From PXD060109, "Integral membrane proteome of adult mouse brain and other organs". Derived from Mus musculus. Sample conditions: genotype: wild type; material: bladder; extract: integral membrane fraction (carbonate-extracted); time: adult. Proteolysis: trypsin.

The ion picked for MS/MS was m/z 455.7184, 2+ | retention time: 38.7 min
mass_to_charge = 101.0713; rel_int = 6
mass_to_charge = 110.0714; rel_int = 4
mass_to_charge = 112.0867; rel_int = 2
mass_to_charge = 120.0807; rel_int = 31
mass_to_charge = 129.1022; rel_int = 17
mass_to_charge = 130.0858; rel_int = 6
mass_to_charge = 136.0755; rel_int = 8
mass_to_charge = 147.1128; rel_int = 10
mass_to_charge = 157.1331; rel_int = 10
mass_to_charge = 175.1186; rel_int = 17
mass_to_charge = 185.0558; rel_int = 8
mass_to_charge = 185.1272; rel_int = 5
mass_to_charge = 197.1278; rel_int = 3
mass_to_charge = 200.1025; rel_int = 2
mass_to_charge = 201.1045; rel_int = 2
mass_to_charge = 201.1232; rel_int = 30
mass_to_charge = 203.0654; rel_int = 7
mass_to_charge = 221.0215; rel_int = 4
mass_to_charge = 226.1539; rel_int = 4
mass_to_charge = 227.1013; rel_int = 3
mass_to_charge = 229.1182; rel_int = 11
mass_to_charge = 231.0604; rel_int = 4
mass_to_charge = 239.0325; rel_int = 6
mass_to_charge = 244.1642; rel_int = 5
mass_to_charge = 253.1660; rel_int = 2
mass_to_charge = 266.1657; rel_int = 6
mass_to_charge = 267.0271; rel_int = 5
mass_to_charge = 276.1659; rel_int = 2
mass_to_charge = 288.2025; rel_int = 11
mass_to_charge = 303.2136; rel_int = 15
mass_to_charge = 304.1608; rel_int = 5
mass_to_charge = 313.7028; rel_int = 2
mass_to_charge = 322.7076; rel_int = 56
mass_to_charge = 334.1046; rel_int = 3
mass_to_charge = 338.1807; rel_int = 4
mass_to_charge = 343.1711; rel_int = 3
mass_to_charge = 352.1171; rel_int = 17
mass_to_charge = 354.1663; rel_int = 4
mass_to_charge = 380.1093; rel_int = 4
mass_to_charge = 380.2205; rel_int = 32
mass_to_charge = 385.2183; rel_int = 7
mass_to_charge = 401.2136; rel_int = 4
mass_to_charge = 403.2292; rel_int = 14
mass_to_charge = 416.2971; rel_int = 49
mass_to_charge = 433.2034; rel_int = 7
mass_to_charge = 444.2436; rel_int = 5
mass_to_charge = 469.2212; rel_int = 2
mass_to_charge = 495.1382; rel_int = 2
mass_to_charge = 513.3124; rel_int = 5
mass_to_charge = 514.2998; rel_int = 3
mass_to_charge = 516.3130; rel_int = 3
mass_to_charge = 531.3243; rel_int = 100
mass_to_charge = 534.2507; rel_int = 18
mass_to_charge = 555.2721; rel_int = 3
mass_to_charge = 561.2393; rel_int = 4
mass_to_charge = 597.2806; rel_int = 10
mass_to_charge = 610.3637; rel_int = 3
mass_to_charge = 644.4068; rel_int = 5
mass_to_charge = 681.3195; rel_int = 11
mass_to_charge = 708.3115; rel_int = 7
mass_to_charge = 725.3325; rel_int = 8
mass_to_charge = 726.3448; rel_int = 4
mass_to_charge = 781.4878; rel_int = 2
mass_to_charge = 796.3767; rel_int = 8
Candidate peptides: {"C(triox)DIDIRK": "90%"}
Formula: C35H63N11O15S | Calculated mass: 909.4226 Da | Precursor mass error: -0.4 ppm | Share of listed intensity explained: 59% | Cleavages seen: 6 of 6
Identified fragments:
mass_to_charge = 101.0713; rel_int = 6; annotation = unknown
mass_to_charge = 110.0714; rel_int = 4; annotation = unknown
mass_to_charge = 112.0867; rel_int = 2; annotation = immonium R-NH3
mass_to_charge = 120.0807; rel_int = 31; annotation = unknown
mass_to_charge = 129.1022; rel_int = 17; annotation = y1-H2O
mass_to_charge = 130.0858; rel_int = 6; annotation = y1-NH3
mass_to_charge = 136.0755; rel_int = 8; annotation = unknown
mass_to_charge = 147.1128; rel_int = 10; annotation = y1
mass_to_charge = 157.1331; rel_int = 10; annotation = unknown
mass_to_charge = 175.1186; rel_int = 17; annotation = unknown
mass_to_charge = 185.0558; rel_int = 8; annotation = unknown
mass_to_charge = 185.1272; rel_int = 5; annotation = unknown
mass_to_charge = 197.1278; rel_int = 3; annotation = unknown
mass_to_charge = 200.1025; rel_int = 2; annotation = unknown
mass_to_charge = 201.1045; rel_int = 2; annotation = unknown
mass_to_charge = 201.1232; rel_int = 30; annotation = int DI-CO
mass_to_charge = 203.0654; rel_int = 7; annotation = unknown
mass_to_charge = 221.0215; rel_int = 4; annotation = unknown
mass_to_charge = 226.1539; rel_int = 4; annotation = unknown
mass_to_charge = 227.1013; rel_int = 3; annotation = unknown
mass_to_charge = 229.1182; rel_int = 11; annotation = int DI
mass_to_charge = 231.0604; rel_int = 4; annotation = unknown
mass_to_charge = 239.0325; rel_int = 6; annotation = a2
mass_to_charge = 244.1642; rel_int = 5; annotation = unknown
mass_to_charge = 253.1660; rel_int = 2; annotation = unknown
mass_to_charge = 266.1657; rel_int = 6; annotation = y4++
mass_to_charge = 267.0271; rel_int = 5; annotation = b2
mass_to_charge = 276.1659; rel_int = 2; annotation = unknown
mass_to_charge = 288.2025; rel_int = 11; annotation = unknown
mass_to_charge = 303.2136; rel_int = 15; annotation = y2
mass_to_charge = 304.1608; rel_int = 5; annotation = unknown
mass_to_charge = 313.7028; rel_int = 2; annotation = y5-H2O++
mass_to_charge = 322.7076; rel_int = 56; annotation = y5++
mass_to_charge = 334.1046; rel_int = 3; annotation = unknown
mass_to_charge = 338.1807; rel_int = 4; annotation = unknown
mass_to_charge = 343.1711; rel_int = 3; annotation = unknown
mass_to_charge = 352.1171; rel_int = 17; annotation = a3
mass_to_charge = 354.1663; rel_int = 4; annotation = unknown
mass_to_charge = 380.1093; rel_int = 4; annotation = b3
mass_to_charge = 380.2205; rel_int = 32; annotation = y6++
mass_to_charge = 385.2183; rel_int = 7; annotation = int DIR
mass_to_charge = 401.2136; rel_int = 4; annotation = unknown
mass_to_charge = 403.2292; rel_int = 14; annotation = unknown
mass_to_charge = 416.2971; rel_int = 49; annotation = y3
mass_to_charge = 433.2034; rel_int = 7; annotation = unknown
mass_to_charge = 444.2436; rel_int = 5; annotation = unknown
mass_to_charge = 469.2212; rel_int = 2; annotation = unknown
mass_to_charge = 495.1382; rel_int = 2; annotation = b4
mass_to_charge = 513.3124; rel_int = 5; annotation = y4-H2O
mass_to_charge = 514.2998; rel_int = 3; annotation = y4-NH3
mass_to_charge = 516.3130; rel_int = 3; annotation = unknown
mass_to_charge = 531.3243; rel_int = 100; annotation = y4
mass_to_charge = 534.2507; rel_int = 18; annotation = unknown
mass_to_charge = 555.2721; rel_int = 3; annotation = unknown
mass_to_charge = 561.2393; rel_int = 4; annotation = unknown
mass_to_charge = 597.2806; rel_int = 10; annotation = unknown
mass_to_charge = 610.3637; rel_int = 3; annotation = unknown
mass_to_charge = 644.4068; rel_int = 5; annotation = y5
mass_to_charge = 681.3195; rel_int = 11; annotation = unknown
mass_to_charge = 708.3115; rel_int = 7; annotation = unknown
mass_to_charge = 725.3325; rel_int = 8; annotation = unknown
mass_to_charge = 726.3448; rel_int = 4; annotation = unknown
mass_to_charge = 781.4878; rel_int = 2; annotation = unknown
mass_to_charge = 796.3767; rel_int = 8; annotation = unknown